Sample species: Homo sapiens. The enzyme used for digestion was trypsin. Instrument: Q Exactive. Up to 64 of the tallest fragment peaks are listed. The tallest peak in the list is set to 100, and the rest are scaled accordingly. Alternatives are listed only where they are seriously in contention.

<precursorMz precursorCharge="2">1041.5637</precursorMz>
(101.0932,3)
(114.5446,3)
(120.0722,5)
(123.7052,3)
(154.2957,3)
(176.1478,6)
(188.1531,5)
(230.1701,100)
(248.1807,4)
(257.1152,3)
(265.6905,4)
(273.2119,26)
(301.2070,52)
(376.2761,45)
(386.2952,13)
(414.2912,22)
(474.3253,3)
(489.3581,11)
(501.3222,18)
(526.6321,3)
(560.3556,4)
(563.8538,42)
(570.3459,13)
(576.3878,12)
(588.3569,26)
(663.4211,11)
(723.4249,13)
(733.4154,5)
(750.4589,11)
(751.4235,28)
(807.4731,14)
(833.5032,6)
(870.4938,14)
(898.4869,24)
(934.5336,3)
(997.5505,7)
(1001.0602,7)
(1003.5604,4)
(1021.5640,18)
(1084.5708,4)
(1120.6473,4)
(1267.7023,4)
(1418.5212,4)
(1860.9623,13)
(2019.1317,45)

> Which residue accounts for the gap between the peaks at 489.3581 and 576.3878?
The residue mass of serine (S) is 87.0320, which matches the gap of 87.0297.

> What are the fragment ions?
376.2761 (y1); 489.3581 (y2); 576.3878 (y3); 663.4211 (y4); 750.4589 (y5); 301.2070 (b1); 414.2912 (b2); 501.3222 (b3); 588.3569 (b4); 751.4235 (b5); 898.4869 (b6); 997.5505 (b7); 1084.5708 (b8); 934.5336 (y7-CH4SO); 1120.6473 (y9-CH4SO); 1267.7023 (y10-CH4SO); 570.3459 (b4-H2O); 733.4154 (b5-H2O); 273.2119 (a1); 386.2952 (a2); 723.4249 (a5); 870.4938 (a6); 230.1701 (cleaved tag)

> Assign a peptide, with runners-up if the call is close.
[TMT6plex]-AISSYFVSTM[Oxidation]SSSIK[TMT6plex] (prob. 99%)

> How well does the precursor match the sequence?
m/z (calc) = 1041.5633; error = +0.4 ppm.

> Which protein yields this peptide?
Core histone macro-H2A.1 (MACROH2A1, O75367), residues 330 to 344.

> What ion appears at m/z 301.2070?
m/z 301.2070 corresponds to b1, i.e. the first residue (A), charge 1+.